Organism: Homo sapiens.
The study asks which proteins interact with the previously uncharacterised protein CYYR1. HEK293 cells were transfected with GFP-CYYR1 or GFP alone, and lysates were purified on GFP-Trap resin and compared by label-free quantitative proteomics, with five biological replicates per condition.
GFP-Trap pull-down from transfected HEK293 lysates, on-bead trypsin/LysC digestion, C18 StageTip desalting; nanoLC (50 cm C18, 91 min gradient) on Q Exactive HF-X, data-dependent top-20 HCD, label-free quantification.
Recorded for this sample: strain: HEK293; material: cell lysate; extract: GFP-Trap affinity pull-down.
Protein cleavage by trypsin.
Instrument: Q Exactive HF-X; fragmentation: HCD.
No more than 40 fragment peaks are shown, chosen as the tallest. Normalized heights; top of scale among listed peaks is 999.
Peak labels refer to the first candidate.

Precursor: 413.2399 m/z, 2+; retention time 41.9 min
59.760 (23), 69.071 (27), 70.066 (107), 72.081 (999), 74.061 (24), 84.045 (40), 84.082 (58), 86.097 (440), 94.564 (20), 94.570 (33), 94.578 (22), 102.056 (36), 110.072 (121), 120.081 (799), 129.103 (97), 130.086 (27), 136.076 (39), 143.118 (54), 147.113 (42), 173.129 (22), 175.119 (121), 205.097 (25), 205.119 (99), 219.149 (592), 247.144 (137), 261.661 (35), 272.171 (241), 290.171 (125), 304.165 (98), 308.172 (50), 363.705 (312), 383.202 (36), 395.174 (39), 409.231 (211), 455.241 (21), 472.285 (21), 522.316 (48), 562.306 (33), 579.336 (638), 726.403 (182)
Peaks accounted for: 70.066: P immonium; 72.081: V immonium; 86.097: L/I immonium; 110.072: H immonium; 120.081: F immonium; 175.119: y1; 205.097: int. FG; 219.149: a2; 247.144: b2; 261.661: y4^2; 272.171: y2; 290.171: y5^2; 304.165: b3; 308.172: int. GIH; 363.705: y6^2; 409.231: y3; 455.241: int. FGIH; 522.316: y4; 562.306: y5-17; 579.336: y5; 726.403: y6
Candidate sequences:
1. VFGIHPR (99%)
Chemical formula: C39H60N12O8
Monoisotopic mass: 824.4657 Da
Mass error: -0.6 ppm
Share of listed intensity explained: 88%
Backbone bonds with an ion: 6 of 6
Cleavage: one end was not made by the enzyme
Residues whose order the peaks leave open: none